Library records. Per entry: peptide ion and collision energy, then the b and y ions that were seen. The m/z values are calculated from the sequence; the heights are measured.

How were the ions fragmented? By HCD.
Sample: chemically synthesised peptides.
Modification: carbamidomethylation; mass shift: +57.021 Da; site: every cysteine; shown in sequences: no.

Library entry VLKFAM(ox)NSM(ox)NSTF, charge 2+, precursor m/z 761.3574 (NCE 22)
• 166.086;21 <y1>
• 213.160;27 <b2>
• 267.134;94 <y2>
• 341.255;22 <b3>
• 354.166;19 <y3>
• 454.239;1 <b8^2+>
• 468.209;16 <y4>
• 488.323;17 <b4>
• 527.757;8 <b9^2+>
• 559.360;37 <b5>
• 584.778;55 <b10^2+>
• 615.244;11 <y5>
• 628.294;100 <b11^2+>
• 655.281;15 <y11^2+>
• 678.818;76 <b12^2+>
• 702.276;15 <y6>
• 706.396;36 <b6>
• 711.823;17 <y12^2+>
• 816.319;17 <y7>
• 820.439;21 <b7>
• 907.471;11 <b8>
• 963.355;17 <y8>
• 1034.392;7 <y9>
• 1054.506;23 <b9>
• 1168.549;29 <b10>
• 1181.460;21 <y10>
• 1255.581;30 <b11>
• 1309.555;14 <y11>
• 1356.629;4 <b12>

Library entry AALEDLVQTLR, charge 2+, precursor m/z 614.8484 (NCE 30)
• 143.081;21 <b2>
• 175.119;13 <y1>
• 256.166;33 <b3>
• 288.203;10 <y2>
• 385.208;13 <b4>
• 389.251;27 <y3>
• 500.235;11 <b5>
• 517.309;62 <y4>
• 543.811;18 <y9^2+>
• 613.319;12 <b6>
• 616.378;74 <y5>
• 712.388;4 <b7>
• 729.462;30 <y6>
• 844.489;100 <y7>
• 973.531;82 <y8>
• 1086.615;24 <y9>

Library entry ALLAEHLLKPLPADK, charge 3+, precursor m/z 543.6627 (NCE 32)
• 147.113;7 <y1>
• 185.128;38 <b2>
• 215.618;1 <y4^2+>
• 262.140;8 <y2>
• 298.213;5 <b3>
• 320.687;5 <y6^2+>
• 333.177;2 <y3>
• 369.250;1 <b4>
• 384.734;1 <y7^2+>
• 430.230;37 <y4>
• 497.818;1 <y9^2+>
• 543.314;5 <y5>
• 566.348;23 <y10^2+>
• 630.869;14 <y11^2+>
• 635.351;2 <b6>
• 640.366;30 <y6>
• 666.388;57 <y12^2+>
• 722.930;100 <y13^2+>
• 741.938;1 <b14^2+>
• 748.435;4 <b7>
• 768.461;12 <y7>
• 779.472;5 <y14^2+>
• 861.519;3 <b8>
• 881.545;16 <y8>
• 989.614;1 <b9>
• 994.630;9 <y9>
• 1131.688;2 <y10>
• 1260.731;1 <y11>

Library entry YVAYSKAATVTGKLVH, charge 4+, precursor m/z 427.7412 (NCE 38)
• 156.077;100 <y1>
• 248.666;1 <y4^2+>
• 255.145;21 <y2>
• 263.139;9 <b2>
• 277.176;3 <y5^2+>
• 309.187;1 <y9^3+>
• 327.700;7 <y6^2+>
• 334.176;2 <b3>
• 368.229;10 <y3>
• 377.235;2 <y7^2+>
• 404.575;1 <y12^3+>
• 463.277;2 <y9^2+>
• 496.324;4 <y4>
• 498.795;4 <y10^2+>
• 553.346;12 <y5>
• 562.843;3 <y11^2+>
• 606.359;3 <y12^2+>
• 654.393;18 <y6>
• 753.462;5 <y7>
• 854.509;4 <y8>
• 925.547;5 <y9>
• 996.584;4 <y10>

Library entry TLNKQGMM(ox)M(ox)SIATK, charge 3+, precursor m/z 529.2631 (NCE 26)
• 147.113;2 <y1>
• 215.139;17 <b2>
• 248.160;4 <y2>
• 319.198;4 <y3>
• 329.182;1 <b3>
• 407.196;3 <y7^2+>
• 432.282;1 <y4>
• 457.277;1 <b4>
• 460.720;1 <b8^2+>
• 472.716;2 <y8^2+>
• 501.227;1 <y9^2+>
• 519.314;4 <y5>
• 565.256;2 <y10^2+>
• 585.336;1 <b5>
• 629.304;10 <y11^2+>
• 634.296;1 <b11^2+>
• 642.357;1 <b6>
• 666.349;5 <y6>
• 669.814;1 <b12^2+>
• 686.325;100 <y12^2+>
• 742.867;8 <y13^2+>
• 773.397;1 <b7>
• 813.384;5 <y7>
• 1001.446;4 <y9>
• 1129.505;4 <y10>

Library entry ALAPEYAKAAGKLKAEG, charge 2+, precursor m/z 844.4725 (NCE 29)
• 185.128;11 <b2>
• 256.166;5 <b3>
• 404.214;5 <y4>
• 517.298;2 <y5>
• 603.846;2 <y12^2+>
• 645.324;1 <b6>
• 702.414;2 <y7>
• 706.917;5 <b14^2+>
• 716.893;36 <y14^2+>
• 742.435;5 <b15^2+>
• 752.412;14 <y15^2+>
• 773.452;3 <y8>
• 806.956;7 <b16^2+>
• 844.489;100 <y9>
• 915.493;2 <b9>
• 972.584;3 <y10>
• 986.531;2 <b10>
• 1043.621;5 <y11>
• 1171.647;2 <b12>
• 1206.684;4 <y12>
• 1284.731;3 <b13>
• 1432.779;8 <y14>

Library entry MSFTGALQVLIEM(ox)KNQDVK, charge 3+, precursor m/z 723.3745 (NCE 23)
• 147.113;3 <y1>
• 219.080;36 <b2>
• 246.181;12 <y2>
• 361.208;1 <y3>
• 366.148;9 <b3>
• 467.196;17 <b4>
• 504.245;1 <y8^2+>
• 524.217;1 <b5>
• 560.787;3 <y9^2+>
• 595.254;3 <b6>
• 603.310;3 <y5>
• 617.329;1 <y10^2+>
• 666.863;3 <y11^2+>
• 730.893;10 <y12^2+>
• 731.405;7 <y6>
• 787.435;16 <y13^2+>
• 822.953;18 <y14^2+>
• 851.464;94 <y15^2+>
• 878.440;1 <y7>
• 901.988;92 <y16^2+>
• 935.466;1 <b9>
• 961.971;4 <b17^2+>
• 975.522;100 <y17^2+>
• 1007.483;3 <y8>
• 1019.038;84 <y18^2+>
• 1048.550;1 <b10>
• 1120.567;1 <y9>
• 1233.651;1 <y10>

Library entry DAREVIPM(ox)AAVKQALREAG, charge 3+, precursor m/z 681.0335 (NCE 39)
• 147.076;1 <y2>
• 187.071;2 <b2>
• 286.145;1 <b5^2+>
• 342.687;4 <b6^2+>
• 343.172;3 <b3>
• 391.214;21 <b7^2+>
• 432.220;6 <y4>
• 436.751;7 <y8^2+>
• 464.731;9 <b8^2+>
• 472.215;10 <b4>
• 500.250;6 <b9^2+>
• 545.304;10 <y5>
• 557.322;2 <y11^2+>
• 571.283;40 <b5>
• 616.341;33 <y6>
• 679.366;3 <y13^2+>
• 684.367;100 <b6>
• 744.400;56 <y7>
• 781.420;1 <b7>
• 872.495;53 <y8>
• 928.456;5 <b8>
• 971.563;26 <y9>
• 999.493;3 <b9>
• 1042.600;14 <y10>
• 1070.530;3 <b10>
• 1113.637;9 <y11>
• 1169.598;2 <b11>

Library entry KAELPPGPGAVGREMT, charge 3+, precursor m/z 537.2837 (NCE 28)
• 120.066;100 <y1>
• 200.139;17 <b2>
• 251.106;2 <y2>
• 329.182;1 <b3>
• 346.673;2 <y6^2+>
• 442.266;14 <b4>
• 459.229;22 <y9^2+>
• 509.290;2 <b11^2+>
• 536.266;4 <y11^2+>
• 537.801;68 <b12^2+>
• 539.319;5 <b5>
• 584.793;13 <y12^2+>
• 593.271;15 <y5>
• 615.851;5 <b13^2+>
• 680.373;6 <b14^2+>
• 692.340;10 <y6>
• 693.393;18 <b7>
• 745.893;7 <b15^2+>
• 763.377;5 <y7>
• 820.398;10 <y8>
• 847.467;4 <b9>
• 917.451;3 <y9>
• 918.504;5 <b10>
• 974.472;4 <y10>

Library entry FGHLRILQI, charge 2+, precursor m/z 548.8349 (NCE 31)
• 132.102;20 <y1>
• 205.097;6 <b2>
• 260.160;21 <y2>
• 306.174;23 <b5^2+>
• 342.156;52 <b3>
• 362.716;28 <b6^2+>
• 373.245;4 <y3>
• 419.258;50 <b7^2+>
• 446.790;100 <y7^2+>
• 455.240;9 <b4>
• 475.301;27 <y8^2+>
• 483.288;96 <b8^2+>
• 611.341;36 <b5>
• 642.430;50 <y5>
• 724.425;35 <b6>
• 755.514;93 <y6>
• 837.509;99 <b7>
• 892.573;19 <y7>
• 949.594;19 <y8>
• 965.568;34 <b8>

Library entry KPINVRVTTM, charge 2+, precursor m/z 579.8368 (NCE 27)
• 150.058;4 <y1>
• 226.155;12 <b2>
• 251.106;5 <y2>
• 339.239;6 <b3>
• 454.787;6 <b8^2+>
• 505.311;11 <b9^2+>
• 515.789;49 <y9^2+>
• 552.350;2 <b5>
• 607.323;5 <y5>
• 706.392;8 <y6>
• 708.452;2 <b6>
• 820.435;31 <y7>
• 933.519;36 <y8>
• 1030.571;100 <y9>

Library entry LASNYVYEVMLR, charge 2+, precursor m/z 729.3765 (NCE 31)
• 175.119;10 <y1>
• 185.128;23 <b2>
• 272.160;4 <b3>
• 288.203;5 <y2>
• 386.203;3 <b4>
• 405.713;1 <y6^2+>
• 419.243;9 <y3>
• 518.312;16 <y4>
• 549.267;7 <b5>
• 647.354;22 <y5>
• 810.418;100 <y6>
• 909.486;75 <y7>
• 1072.550;30 <y8>
• 1186.593;15 <y9>
• 1273.625;31 <y10>
• 1344.662;9 <y11>

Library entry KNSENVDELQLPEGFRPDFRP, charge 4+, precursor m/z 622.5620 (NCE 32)
• 116.071;3 <y1>
• 243.145;1 <b2>
• 272.172;1 <y2>
• 330.177;1 <b3>
• 336.669;1 <b6^2+>
• 394.183;3 <b7^2+>
• 406.540;17 <y10^3+>
• 419.240;48 <y3>
• 444.235;1 <y11^3+>
• 458.704;4 <b8^2+>
• 459.220;3 <b4>
• 467.748;1 <y7^2+>
• 496.259;11 <y8^2+>
• 515.246;2 <b9^2+>
• 560.780;13 <y9^2+>
• 573.263;11 <b5>
• 579.275;2 <b10^2+>
• 609.307;100 <y10^2+>
• 631.320;2 <y5>
• 635.817;2 <b11^2+>
• 665.849;34 <y11^2+>
• 672.331;10 <b6>
• 729.878;33 <y12^2+>
• 786.420;8 <y13^2+>
• 787.358;10 <b7>
• 850.941;4 <y14^2+>
• 908.455;2 <y15^2+>
• 916.401;22 <b8>
• 1029.485;4 <b9>
• 1157.543;5 <b10>